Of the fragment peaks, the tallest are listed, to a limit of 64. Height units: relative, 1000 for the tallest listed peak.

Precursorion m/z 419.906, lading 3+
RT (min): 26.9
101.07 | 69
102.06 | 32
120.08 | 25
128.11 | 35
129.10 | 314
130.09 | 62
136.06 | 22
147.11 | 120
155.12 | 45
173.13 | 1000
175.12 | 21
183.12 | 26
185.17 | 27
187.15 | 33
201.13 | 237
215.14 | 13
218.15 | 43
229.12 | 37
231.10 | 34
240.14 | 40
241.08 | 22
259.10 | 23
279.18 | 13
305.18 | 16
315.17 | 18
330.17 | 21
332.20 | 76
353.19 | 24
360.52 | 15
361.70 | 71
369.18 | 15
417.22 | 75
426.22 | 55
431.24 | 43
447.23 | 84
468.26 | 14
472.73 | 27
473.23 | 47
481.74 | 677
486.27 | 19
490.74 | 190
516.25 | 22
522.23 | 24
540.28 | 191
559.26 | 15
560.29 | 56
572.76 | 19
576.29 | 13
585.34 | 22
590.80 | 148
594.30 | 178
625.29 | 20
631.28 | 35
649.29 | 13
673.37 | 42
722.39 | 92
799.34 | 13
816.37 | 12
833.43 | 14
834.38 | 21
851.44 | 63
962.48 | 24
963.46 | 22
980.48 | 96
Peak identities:
m/z 101.07: Q immonium
m/z 102.06: E immonium
m/z 120.08: b3-H2O(2+)
m/z 175.12: y1
m/z 183.12: b2-NH3
m/z 240.14: b3-NH3
m/z 431.24: y4
m/z 468.26: b5-H2O
m/z 486.27: b5
m/z 560.29: y5
m/z 585.34: b6
m/z 673.37: y6
Proposed peptide: AKGQTVIENAAR
Reliability: very likely
Theoretical neutral mass: 1256.6837 Da; Matched intensity: 8%; Bond coverage: 5 of 11; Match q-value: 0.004; Precursor neutral mass: 1256.696 Da

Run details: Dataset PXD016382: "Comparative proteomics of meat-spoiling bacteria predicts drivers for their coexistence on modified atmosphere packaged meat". Experimental condition: material: bacterial cells; medium: meat simulation medium; time: exponential growth phase. Digestion enzyme: trypsin. How were the spectra acquired? On Q Exactive HF-X, using HCD.